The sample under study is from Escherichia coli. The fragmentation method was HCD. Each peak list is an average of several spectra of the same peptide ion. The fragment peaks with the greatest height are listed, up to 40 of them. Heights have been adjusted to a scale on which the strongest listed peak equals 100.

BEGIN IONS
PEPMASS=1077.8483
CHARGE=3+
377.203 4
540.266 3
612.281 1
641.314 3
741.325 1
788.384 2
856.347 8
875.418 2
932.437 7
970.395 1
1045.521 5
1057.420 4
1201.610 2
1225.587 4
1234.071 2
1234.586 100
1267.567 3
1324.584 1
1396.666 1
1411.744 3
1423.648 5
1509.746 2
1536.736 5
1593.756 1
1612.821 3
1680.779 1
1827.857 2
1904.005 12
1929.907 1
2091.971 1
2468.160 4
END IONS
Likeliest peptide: M[Oxidation]GGFNLKYRYEEDNSPLGVIGSFTYTEK (90%)
Chemical formula: C145H215N35O47S
Theoretical neutral mass: 3230.5230 Da
Explained intensity: 73%
Source protein: Outer membrane protein X (ompX, P0A917)
Position in protein: 44-71
Peaks accounted for:
ion	m/z
y3	377.203
y4	540.266
int. YRYE	612.281
y5	641.314
y6	788.384
y7	875.418
y8	932.437
y9	1045.521
y11	1201.610
y21-H2O++	1225.587
y21++	1234.586
y13	1411.744
y15	1612.821
y21	2468.160